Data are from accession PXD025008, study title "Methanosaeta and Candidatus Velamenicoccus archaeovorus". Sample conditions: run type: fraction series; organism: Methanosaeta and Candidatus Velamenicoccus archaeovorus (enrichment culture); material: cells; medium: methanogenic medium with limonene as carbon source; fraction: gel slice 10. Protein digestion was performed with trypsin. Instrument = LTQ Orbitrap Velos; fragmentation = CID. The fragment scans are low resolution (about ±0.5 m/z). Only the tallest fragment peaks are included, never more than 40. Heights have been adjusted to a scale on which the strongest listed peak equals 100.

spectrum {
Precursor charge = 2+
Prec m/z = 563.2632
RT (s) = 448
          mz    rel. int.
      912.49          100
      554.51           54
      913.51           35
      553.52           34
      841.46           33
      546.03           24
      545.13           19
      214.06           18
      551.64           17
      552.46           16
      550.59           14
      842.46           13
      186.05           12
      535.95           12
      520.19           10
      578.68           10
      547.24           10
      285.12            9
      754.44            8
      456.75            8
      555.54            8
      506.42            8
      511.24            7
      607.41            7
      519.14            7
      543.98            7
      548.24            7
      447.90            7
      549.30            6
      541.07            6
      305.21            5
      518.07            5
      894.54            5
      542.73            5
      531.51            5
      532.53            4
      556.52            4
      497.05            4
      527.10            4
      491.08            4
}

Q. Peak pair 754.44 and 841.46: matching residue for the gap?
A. Spacing 87.02 -> serine (S), residue mass 87.03.

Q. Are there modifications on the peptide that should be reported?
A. Yes, it bears oxidation on M5.

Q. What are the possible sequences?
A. NVASM(ox)SGSASAK
Reliability: 0.99
Alternatives: nothing close

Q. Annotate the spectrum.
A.
  305.21 y3
  520.19 y6
  607.41 y7
  754.44 y8
  841.46 y9
  912.49 y10
  456.75 y10++
  506.42 y11++
  214.06 b2
  285.12 b3
  519.14 b5
  894.54 y10-H2O
  186.05 a2
  554.51 precursor-H2O++
  842.46 y9 13C
  913.51 y10 13C

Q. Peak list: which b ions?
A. b2, b3 and b5.

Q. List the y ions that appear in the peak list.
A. y3, y6, y7, y8, y9, y10 and y11.